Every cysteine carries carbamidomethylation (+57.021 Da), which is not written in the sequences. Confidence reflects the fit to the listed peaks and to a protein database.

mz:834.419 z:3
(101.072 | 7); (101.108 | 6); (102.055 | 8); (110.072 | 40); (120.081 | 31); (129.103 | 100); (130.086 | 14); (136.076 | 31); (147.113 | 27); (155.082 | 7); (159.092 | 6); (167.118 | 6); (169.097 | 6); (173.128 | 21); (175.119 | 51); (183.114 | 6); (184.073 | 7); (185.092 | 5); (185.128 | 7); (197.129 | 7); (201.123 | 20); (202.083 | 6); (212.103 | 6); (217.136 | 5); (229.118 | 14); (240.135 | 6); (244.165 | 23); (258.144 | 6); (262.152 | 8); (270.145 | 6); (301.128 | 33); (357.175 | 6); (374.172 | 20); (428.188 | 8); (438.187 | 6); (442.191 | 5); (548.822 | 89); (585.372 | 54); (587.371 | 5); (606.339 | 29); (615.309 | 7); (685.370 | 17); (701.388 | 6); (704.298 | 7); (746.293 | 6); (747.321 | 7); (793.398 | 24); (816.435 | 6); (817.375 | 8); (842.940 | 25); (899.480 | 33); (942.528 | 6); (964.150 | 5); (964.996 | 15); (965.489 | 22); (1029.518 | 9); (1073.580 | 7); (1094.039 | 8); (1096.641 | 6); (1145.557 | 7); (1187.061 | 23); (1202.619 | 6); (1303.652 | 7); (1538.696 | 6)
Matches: {"KGEEEMLVTTGDDGVVRPWQVR": 0.99}
Modified residues: none; Elemental formula: C107H173N31O36S; Bonds covered: 11 of 21; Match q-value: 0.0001; Source protein: Probable cytosolic iron-sulfur protein assembly protein 1 (cia1, Q9P5P0); Residues: 445-466; Species: Neurospora crassa
Peak identities: 101.07 [imm Q]; 101.11 [a1]; 102.06 [imm E]; 159.09 [imm W]; 169.10 [b2-NH3]; 175.12 [y1]; 374.17 [int. EML]; 548.82 [y9²⁺]; 606.34 [y10²⁺]; 685.37 [y5]; 704.30 [b6]; 793.40 [y14²⁺]; 817.38 [b7]; 842.94 [y15²⁺]; 899.48 [y16²⁺]; 965.00 [y17²⁺]; 965.49 [y17²⁺ 13C]; 1029.52 [y18²⁺]; 1094.04 [y19²⁺]; 1096.64 [y9]; 1187.06 [y21²⁺]

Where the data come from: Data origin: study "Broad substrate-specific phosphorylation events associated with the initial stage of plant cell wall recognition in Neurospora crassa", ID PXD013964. Derived from Neurospora crassa. Proteins were cut into peptides with trypsin. Mass spectrometer: Q Exactive.